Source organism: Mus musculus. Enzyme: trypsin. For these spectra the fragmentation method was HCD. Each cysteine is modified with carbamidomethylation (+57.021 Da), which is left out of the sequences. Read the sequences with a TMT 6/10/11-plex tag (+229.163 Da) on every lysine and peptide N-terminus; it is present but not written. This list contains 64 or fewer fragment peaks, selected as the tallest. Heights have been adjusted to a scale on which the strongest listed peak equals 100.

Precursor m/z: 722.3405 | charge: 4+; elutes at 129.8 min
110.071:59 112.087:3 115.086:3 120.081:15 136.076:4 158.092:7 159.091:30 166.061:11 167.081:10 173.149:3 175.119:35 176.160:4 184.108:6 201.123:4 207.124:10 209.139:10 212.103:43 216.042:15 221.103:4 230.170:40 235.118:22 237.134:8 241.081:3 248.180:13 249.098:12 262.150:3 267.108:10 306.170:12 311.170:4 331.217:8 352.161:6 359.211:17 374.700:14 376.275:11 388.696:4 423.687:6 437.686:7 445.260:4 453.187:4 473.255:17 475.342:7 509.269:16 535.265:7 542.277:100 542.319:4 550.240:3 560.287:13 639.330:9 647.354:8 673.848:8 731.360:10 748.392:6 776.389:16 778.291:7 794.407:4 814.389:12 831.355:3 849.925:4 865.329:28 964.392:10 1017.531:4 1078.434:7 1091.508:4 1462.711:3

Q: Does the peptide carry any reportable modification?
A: Yes. Present: phosphorylation on S3 and phosphorylation on Y15.

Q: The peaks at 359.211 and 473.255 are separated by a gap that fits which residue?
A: The spacing comes out at 114.044. That corresponds to asparagine (N), residue mass 114.043.

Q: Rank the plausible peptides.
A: ENS(+79.97)PHWEHVDLTDIY(+79.97)KER
P(correct): 0.99

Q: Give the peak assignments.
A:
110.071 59 immonium H
112.087 3 immonium R-NH3
115.086 3 ?
120.081 15 ?
136.076 4 immonium Y
158.092 7 y1-NH3
159.091 30 immonium W
166.061 11 ?
167.081 10 ?
173.149 3 ?
175.119 35 y1
176.160 4 ?
184.108 6 ?
201.123 4 ?
207.124 10 int PH-CO
209.139 10 int HV-CO
212.103 43 ?
216.042 15 immonium Y(ph)
221.103 4 ?
230.170 40 intact tag
235.118 22 int PH
237.134 8 int HV
241.081 3 ?
248.180 13 ?
249.098 12 int EH-H2O
262.150 3 ?
267.108 10 int EH
306.170 12 ?
311.170 4 ?
331.217 8 y3 2+
352.161 6 int HVD
359.211 17 b1
374.700 14 ?
376.275 11 ?
388.696 4 b5-H3PO4 2+
423.687 6 ?
437.686 7 b5 2+
445.260 4 a2
453.187 4 int HWE
473.255 17 b2
475.342 7 ?
509.269 16 y5 2+
535.265 7 ?
542.277 100 b3-H3PO4
542.319 4 ?
550.240 3 int PHWE
560.287 13 ?
639.330 9 b4-H3PO4
647.354 8 ?
673.848 8 y8 2+
731.360 10 y9 2+
748.392 6 ?
776.389 16 b5-H3PO4
778.291 7 ?
794.407 4 ?
814.389 12 ?
831.355 3 ?
849.925 4 ?
865.329 28 ?
964.392 10 ?
1017.531 4 y5
1078.434 7 ?
1091.508 4 b7-H3PO4
1462.711 3 ?

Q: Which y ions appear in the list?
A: y1, y3, y5, y8 and y9.